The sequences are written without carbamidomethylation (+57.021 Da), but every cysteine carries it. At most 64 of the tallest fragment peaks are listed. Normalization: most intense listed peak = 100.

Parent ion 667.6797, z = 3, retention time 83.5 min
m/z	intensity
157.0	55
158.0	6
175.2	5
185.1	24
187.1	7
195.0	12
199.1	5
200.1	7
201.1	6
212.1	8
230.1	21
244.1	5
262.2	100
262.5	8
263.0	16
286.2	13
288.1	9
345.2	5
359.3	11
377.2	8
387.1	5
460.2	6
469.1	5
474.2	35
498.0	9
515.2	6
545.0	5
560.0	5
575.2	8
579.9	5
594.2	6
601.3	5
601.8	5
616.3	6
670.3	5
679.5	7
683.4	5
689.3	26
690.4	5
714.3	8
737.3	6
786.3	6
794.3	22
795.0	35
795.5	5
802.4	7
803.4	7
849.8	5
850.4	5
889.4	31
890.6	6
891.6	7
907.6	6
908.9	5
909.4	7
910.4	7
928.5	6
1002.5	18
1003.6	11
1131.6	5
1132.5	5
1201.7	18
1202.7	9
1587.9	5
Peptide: ALTQDDGVAKLSINTPN(deam)SR, probability 99%
Intensity explained: 63% | Bond coverage: 14 of 18 | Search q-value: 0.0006 | Protein match: Complement C3 (C3, P01027) | Location: 399-417 | Organism: Mus musculus | Order taken from the database: A1-L2, G7-V8, A9-K10
Identified fragments:
a2 or y1-H2O: 157.0
y1: 175.2
b2: 185.1
y2-H2O: 244.1
y2: 262.2
b3: 286.2
y5²⁺: 288.1
y6²⁺: 345.2
y3-H2O: 359.3
y3: 377.2
y4: 474.2
y5: 575.2
y11²⁺: 601.8
a6: 616.3
y13²⁺: 679.5
y6: 689.3
y6 13C: 690.4
b14²⁺: 714.3
y15²⁺: 794.3
y7: 802.4
y8: 889.4
y8 13C: 890.6
y17²⁺: 908.9
y9: 1002.5
y9 13C: 1003.6
y11: 1201.7
y11 13C: 1202.7
y15: 1587.9

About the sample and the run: The origin of the sample is Mus musculus. Protein cleavage by trypsin. Low-resolution MS/MS; allow 0.5 m/z on fragment masses.